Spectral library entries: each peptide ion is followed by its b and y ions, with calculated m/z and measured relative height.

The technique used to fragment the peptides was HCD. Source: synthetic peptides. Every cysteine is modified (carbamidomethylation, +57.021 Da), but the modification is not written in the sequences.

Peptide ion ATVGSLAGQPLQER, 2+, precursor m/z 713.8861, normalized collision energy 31
173.09 , 12 (b(2))
175.12 , 16 (y(1))
304.16 , 7 (y(2))
329.18 , 13 (b(4))
416.21 , 4 (b(5))
432.22 , 8 (y(3))
506.28 , 1 (y(9)++)
529.30 , 4 (b(6))
545.30 , 3 (y(4))
600.34 , 4 (b(7))
627.84 , 2 (y(12)++)
642.36 , 83 (y(5))
657.36 , 2 (b(8))
770.42 , 12 (y(6))
785.42 , 2 (b(9))
827.44 , 100 (y(7))
882.47 , 2 (b(10))
898.47 , 84 (y(8))
1011.56 , 25 (y(9))
1098.59 , 17 (y(10))
1155.61 , 43 (y(11))
1254.68 , 6 (y(12))

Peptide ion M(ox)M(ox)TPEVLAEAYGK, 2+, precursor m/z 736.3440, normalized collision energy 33
147.11 , 10 (y(1))
204.13 , 25 (y(2))
295.08 , 100 (b(2))
367.20 , 22 (y(3))
396.13 , 28 (b(3))
438.23 , 25 (y(4))
538.78 , 14 (y(10)++)
567.28 , 15 (y(5))
589.31 , 2 (y(11)++)
622.22 , 2 (b(5))
638.31 , 27 (y(6))
662.83 , 2 (y(12)++)
721.29 , 4 (b(6))
751.40 , 27 (y(7))
834.37 , 2 (b(7))
850.47 , 17 (y(8))
905.41 , 2 (b(8))
979.51 , 9 (y(9))
1076.56 , 91 (y(10))
1105.49 , 1 (b(10))
1177.61 , 24 (y(11))
1324.65 , 1 (y(12))

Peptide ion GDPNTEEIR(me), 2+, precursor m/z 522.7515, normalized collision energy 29
173.06 , 3 (b(2))
189.13 , 6 (y(1))
302.22 , 3 (y(2))
431.26 , 5 (y(3))
436.73 , 100 (y(7)++)
485.20 , 2 (b(5))
560.30 , 7 (y(4))
661.35 , 15 (y(5))
775.39 , 12 (y(6))
872.45 , 7 (y(7))

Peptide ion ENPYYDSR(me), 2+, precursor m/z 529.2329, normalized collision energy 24
244.09 , 12 (b(2))
276.17 , 10 (y(2))
391.19 , 12 (y(3))
407.69 , 100 (y(6)++)
464.71 , 3 (y(7)++)
554.26 , 21 (y(4))
717.32 , 9 (y(5))
814.37 , 45 (y(6))

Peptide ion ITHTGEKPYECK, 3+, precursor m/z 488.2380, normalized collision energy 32
147.11 , 12 (y(1))
215.14 , 15 (b(2))
307.14 , 55 (y(2))
348.65 , 86 (y(5)++)
352.20 , 10 (b(3))
412.70 , 8 (y(6)++)
436.19 , 13 (y(3))
453.25 , 6 (b(4))
505.73 , 22 (y(8)++)
556.26 , 64 (y(9)++)
599.25 , 32 (y(4))
624.79 , 33 (y(10)++)
639.31 , 20 (b(6))
658.80 , 6 (b(11)++)
675.31 , 31 (y(11)++)
696.30 , 100 (y(5))
767.40 , 7 (b(7))
824.40 , 7 (y(6))
1010.46 , 15 (y(8))
1111.51 , 15 (y(9))

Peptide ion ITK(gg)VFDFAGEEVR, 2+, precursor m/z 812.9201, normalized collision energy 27
175.12 , 5 (y(1))
215.14 , 3 (b(2))
274.19 , 6 (y(2))
403.23 , 5 (y(3))
457.28 , 16 (b(3))
532.27 , 2 (y(4))
556.35 , 20 (b(4))
589.29 , 16 (y(5))
660.33 , 16 (y(6))
703.41 , 7 (b(5))
705.85 , 37 (y(11)++)
756.38 , 29 (y(12)++)
807.40 , 23 (y(7))
818.44 , 5 (b(6))
922.43 , 32 (y(8))
965.51 , 3 (b(7))
1036.55 , 4 (b(8))
1069.49 , 100 (y(9))
1168.56 , 62 (y(10))
1222.61 , 2 (b(10))
1351.65 , 1 (b(11))
1410.70 , 7 (y(11))
1450.72 , 1 (b(12))

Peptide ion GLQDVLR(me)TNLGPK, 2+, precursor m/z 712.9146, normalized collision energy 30
147.11 , 7 (y(1))
171.11 , 7 (b(2))
244.17 , 76 (y(2))
299.17 , 5 (b(3))
301.19 , 80 (y(3))
414.20 , 11 (b(4))
414.27 , 29 (y(4))
506.32 , 61 (y(9)++)
513.27 , 8 (b(5))
528.31 , 10 (y(5))
563.83 , 11 (y(10)++)
626.35 , 7 (b(6))
627.86 , 81 (y(11)++)
629.36 , 21 (y(6))
796.47 , 8 (b(7))
799.48 , 24 (y(7))
912.56 , 36 (y(8))
1124.64 , 60 (b(10))
1126.66 , 39 (y(10))
1181.66 , 100 (b(11))
1254.72 , 11 (y(11))

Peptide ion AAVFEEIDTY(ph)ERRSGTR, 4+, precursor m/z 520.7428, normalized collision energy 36
143.08 , 57 (b(2))
175.12 , 32 (y(1))
242.15 , 25 (b(3))
366.71 , 11 (y(6)++)
402.52 , 12 (y(9)+++)
420.22 , 9 (y(4))
478.56 , 20 (y(11)+++)
552.75 , 24 (y(8)++)
564.58 , 18 (y(13)+++)
603.27 , 100 (y(9)++)
613.61 , 22 (y(14)+++)
660.79 , 93 (y(10)++)
717.33 , 78 (y(11)++)
781.85 , 84 (y(12)++)
846.37 , 50 (y(13)++)
919.91 , 23 (y(14)++)